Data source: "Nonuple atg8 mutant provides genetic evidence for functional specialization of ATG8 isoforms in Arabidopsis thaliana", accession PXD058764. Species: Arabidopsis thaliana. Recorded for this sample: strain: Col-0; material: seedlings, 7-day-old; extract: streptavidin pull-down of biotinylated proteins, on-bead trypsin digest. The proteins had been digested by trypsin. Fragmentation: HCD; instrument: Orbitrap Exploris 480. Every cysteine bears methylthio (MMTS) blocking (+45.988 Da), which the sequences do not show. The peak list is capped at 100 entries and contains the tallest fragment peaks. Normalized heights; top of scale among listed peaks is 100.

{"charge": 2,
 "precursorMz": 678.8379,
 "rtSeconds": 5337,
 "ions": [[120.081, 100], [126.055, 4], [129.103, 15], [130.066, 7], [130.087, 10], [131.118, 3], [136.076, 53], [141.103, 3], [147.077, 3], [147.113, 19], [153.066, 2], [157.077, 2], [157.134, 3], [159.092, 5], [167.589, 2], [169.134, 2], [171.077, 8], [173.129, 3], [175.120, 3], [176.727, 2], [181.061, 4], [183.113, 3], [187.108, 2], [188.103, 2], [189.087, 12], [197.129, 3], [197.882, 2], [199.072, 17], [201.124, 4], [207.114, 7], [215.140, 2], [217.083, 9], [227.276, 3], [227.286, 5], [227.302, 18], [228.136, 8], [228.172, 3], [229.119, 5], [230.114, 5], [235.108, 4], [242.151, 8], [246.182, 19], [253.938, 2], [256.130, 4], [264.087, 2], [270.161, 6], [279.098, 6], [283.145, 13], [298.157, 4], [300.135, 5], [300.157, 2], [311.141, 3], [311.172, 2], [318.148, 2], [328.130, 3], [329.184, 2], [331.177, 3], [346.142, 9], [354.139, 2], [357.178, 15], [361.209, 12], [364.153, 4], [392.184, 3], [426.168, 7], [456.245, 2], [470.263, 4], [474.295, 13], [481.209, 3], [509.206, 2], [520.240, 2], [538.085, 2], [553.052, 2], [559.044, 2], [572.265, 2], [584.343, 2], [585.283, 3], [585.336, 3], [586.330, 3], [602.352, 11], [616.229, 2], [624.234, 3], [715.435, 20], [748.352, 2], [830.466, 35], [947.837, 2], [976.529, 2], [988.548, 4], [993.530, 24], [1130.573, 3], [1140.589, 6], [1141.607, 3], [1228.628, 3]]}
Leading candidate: ESFYDLQLDVK
Confidence: firm
Modifications: none; Elemental formula: C62H93N13O21; Precursor error: +0.3 ppm; Bonds covered: 9 of 10; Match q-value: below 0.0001; Neutral mass: 1355.661 Da; Residues the ladder does not order: E1-S2
Peak labels: {"imm(F)": 120.081, "y1-H2O": 129.103, "y1-NH3": 130.087, "imm(Y)": 136.076, "y1": 147.113, "a2": 189.087, "b2-H2O": 199.072, "int(DL-CO)": 201.124, "int(SF-CO)": 207.114, "b2": 217.083, "y2-H2O": 228.172, "int(DL)": 229.119, "int(SF)": 235.108, "int(LQ)": 242.151, "y2": 246.182, "int(YD)": 279.098, "int(FY-CO)": 283.145, "int(FY)": 311.141, "b3-H2O": 346.142, "int(DLQ)": 357.178, "y3": 361.209, "b3": 364.153, "int(YDL)": 392.184, "int(FYD)": 426.168, "int(QLDV)": 456.245, "int(DLQL)": 470.263, "y4": 474.295, "b4-H2O": 509.206, "int(YDLQ)": 520.240, "y5-H2O": 584.343, "y5": 602.352, "b5-H2O": 624.234, "y6": 715.435, "y7": 830.466, "y8": 993.530, "y9": 1140.589}